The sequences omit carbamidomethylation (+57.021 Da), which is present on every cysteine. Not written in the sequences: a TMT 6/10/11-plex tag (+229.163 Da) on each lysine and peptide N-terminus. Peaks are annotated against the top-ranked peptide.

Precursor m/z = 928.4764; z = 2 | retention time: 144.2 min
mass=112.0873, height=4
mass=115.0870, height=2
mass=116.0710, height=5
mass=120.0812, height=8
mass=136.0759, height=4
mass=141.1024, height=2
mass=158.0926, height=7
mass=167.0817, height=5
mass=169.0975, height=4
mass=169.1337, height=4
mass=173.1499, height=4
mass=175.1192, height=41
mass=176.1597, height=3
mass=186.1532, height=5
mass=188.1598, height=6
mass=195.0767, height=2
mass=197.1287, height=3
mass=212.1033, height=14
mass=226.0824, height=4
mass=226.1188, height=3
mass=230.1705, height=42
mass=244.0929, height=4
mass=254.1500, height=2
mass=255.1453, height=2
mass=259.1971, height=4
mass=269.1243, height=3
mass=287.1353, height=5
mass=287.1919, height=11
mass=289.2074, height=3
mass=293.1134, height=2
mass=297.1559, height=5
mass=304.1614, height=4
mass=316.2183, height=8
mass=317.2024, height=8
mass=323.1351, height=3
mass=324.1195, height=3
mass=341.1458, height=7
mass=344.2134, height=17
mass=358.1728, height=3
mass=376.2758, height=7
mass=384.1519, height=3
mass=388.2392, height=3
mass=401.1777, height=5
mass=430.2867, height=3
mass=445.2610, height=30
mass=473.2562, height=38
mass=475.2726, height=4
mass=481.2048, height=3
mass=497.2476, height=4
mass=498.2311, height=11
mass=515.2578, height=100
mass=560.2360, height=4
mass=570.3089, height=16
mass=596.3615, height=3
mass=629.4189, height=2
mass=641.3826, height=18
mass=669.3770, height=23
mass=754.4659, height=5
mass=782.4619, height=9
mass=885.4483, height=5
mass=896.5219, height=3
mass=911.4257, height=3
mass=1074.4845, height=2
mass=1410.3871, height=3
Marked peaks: y4 at 515.2578, cleaved tag at 230.1705, y1 at 175.1192, b3 at 473.2562, a3 at 445.2610, b5 at 669.3770, a5 at 641.3826, b2 at 344.2134, b4 at 570.3089, internal PN at 212.1033, y4-NH3 at 498.2311, b1 at 287.1919, b6 at 782.4619, immonium F at 120.0812, a2 at 316.2183, internal PNE at 341.1458, y1-NH3 at 158.0926, a6 at 754.4659, y2-NH3 at 287.1353, y3-NH3 at 401.1777, a1 at 259.1971, immonium R-NH3 at 112.0873, internal PA at 169.0975, internal NE-H2O at 226.0824, y2 at 304.1614, internal PV-CO at 169.1337, internal NE at 244.0929, internal PAFED at 560.2360, y4-H2O at 497.2476, internal PNE-H2O at 323.1351, internal PV at 197.1287, y9 at 1074.4845, internal PA-CO at 141.1024
What it could be: {"GGEPVLPAFEDPNER": "near certain, 99%"}
PTMs: only the fixed ones
Precursor mass error: +3.6 ppm
Explained intensity: 80%
Backbone bonds with an ion: 9 of 14
Neutral mass: 1854.938 Da
Order taken from the database: P7-D11, P12-N13

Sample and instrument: Organism of origin: Emiliania huxleyi. Quantitative TMT proteomics of whole-cell Emiliania huxleyi proteome over a 24 hour light/dark cycle, and comparing calcifying C-cells with non-calcifying N-cells. The design samples time points across the diel cycle. Protein digestion was performed with trypsin. The mass spectrometer used was Q Exactive HF, with HCD as the fragmentation method.